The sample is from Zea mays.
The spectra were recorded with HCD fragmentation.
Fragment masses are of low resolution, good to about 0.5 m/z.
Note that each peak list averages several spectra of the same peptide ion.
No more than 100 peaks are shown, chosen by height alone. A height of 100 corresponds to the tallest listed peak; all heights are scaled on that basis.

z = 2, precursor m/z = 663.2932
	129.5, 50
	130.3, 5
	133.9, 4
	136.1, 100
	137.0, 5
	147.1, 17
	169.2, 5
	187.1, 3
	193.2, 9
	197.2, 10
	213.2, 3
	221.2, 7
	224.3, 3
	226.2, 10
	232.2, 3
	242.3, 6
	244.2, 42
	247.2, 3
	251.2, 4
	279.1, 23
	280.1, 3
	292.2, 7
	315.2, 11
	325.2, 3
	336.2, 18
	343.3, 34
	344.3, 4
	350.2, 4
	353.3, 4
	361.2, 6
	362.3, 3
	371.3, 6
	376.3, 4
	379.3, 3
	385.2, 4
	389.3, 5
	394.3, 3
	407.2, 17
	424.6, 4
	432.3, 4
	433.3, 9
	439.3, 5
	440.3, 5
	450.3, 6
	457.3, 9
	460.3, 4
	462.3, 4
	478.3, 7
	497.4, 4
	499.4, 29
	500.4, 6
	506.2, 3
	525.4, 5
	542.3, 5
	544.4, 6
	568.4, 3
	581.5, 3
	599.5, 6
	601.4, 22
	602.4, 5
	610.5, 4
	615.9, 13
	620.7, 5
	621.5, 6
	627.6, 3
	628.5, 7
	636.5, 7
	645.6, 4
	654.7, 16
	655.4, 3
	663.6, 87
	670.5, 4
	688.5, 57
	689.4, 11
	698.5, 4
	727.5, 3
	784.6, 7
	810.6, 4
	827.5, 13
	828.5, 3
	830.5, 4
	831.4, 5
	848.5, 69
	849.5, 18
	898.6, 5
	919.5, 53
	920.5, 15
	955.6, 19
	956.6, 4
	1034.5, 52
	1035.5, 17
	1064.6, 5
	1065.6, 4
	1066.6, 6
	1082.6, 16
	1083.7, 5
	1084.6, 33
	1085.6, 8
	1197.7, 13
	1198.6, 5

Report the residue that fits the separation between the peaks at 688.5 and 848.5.
Delta = 160.0; match: cysteine (C) with carbamidomethylation (residue mass 160.0).

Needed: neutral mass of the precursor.
The value is 1324.572 Da, the product of (m/z − 1.00728) and 2.

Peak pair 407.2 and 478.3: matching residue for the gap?
A difference of 71.1 is observed; it matches alanine (A), residue mass 71.0.

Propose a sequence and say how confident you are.
  AGYDAC[+57.0215]SGSNPVK (fairly confident)

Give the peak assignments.
136.1 immonium Y | 147.1 y1 | 292.2 b3 | 343.3 y3 | 379.3 a4 | 389.3 b4-H2O | 407.2 b4 | 440.3 y4-NH3 | 450.3 a5 | 457.3 y4 | 478.3 b5 | 544.4 y5 | 601.4 y6 | 602.4 y6 iso1 | 654.7 precursor-H2O²⁺ | 670.5 y7-H2O | 688.5 y7 | 689.4 y7 iso1 | 830.5 y8-H2O | 831.4 y8-NH3 | 848.5 y8 | 849.5 y8 iso1 | 919.5 y9 | 920.5 y9 iso1 | 1034.5 y10 | 1035.5 y10 iso1 | 1197.7 y11 | 1198.6 y11 iso1

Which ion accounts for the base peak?
m/z 136.1: immonium Y, the immonium ion of tyrosine.

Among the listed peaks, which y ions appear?
y1, y3, y4, y5, y6, y7, y8, y9, y10 and y11.